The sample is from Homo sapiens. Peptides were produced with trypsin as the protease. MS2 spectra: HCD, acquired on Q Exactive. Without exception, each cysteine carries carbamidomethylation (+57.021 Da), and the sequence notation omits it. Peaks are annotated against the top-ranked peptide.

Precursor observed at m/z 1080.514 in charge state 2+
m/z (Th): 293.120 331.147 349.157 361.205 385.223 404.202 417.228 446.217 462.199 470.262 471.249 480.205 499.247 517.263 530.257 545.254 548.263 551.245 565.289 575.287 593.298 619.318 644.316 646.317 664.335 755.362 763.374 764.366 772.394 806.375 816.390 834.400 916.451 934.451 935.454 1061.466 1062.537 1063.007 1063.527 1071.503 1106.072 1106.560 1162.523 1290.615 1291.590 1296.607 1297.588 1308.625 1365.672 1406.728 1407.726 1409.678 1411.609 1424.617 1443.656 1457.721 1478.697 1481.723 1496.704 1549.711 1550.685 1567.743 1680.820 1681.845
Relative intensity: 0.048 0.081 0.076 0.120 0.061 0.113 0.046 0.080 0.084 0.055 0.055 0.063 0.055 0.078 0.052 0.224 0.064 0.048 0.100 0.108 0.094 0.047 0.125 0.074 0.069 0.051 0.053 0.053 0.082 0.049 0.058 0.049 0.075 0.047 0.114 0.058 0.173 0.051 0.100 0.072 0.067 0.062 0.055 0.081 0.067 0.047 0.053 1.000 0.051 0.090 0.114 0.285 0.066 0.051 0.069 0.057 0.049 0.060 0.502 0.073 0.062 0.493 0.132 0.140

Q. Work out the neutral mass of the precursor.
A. From (m/z − 1.00728) × 2 we get 2159.013 Da.

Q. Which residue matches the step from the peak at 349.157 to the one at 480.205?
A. The gap amounts to 131.048; the matching residue is methionine (M) at residue mass 131.040.

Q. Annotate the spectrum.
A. 385.223 [y3], 545.254 [y4], 644.316 [y5], 772.394 [y6], 935.454 [y7], 1308.625 [y10], 1409.678 [y11], 1496.704 [y12], 1567.743 [y13], 1680.820 [y14], 349.157 [b4], 480.205 [b5], 664.335 [b7], 755.362 [y6-NH3], 1290.615 [y10-H2O], 1291.590 [y10-NH3], 1478.697 [y12-H2O], 1549.711 [y13-H2O], 1550.685 [y13-NH3], 331.147 [b4-H2O], 646.317 [b7-H2O], 834.400 [b9-H2O], 1071.503 [precursor-H2O^2]

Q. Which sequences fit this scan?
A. FGGSMLASTPEFYQVCHTK
Estimated confidence: secure, 99%

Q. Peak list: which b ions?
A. b4, b5 and b7.

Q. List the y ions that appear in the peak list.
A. y3, y4, y5, y6, y7, y10, y11, y12, y13 and y14.

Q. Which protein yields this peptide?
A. Actin-related protein 3 (ACTR3, P61158), residues 379 to 397.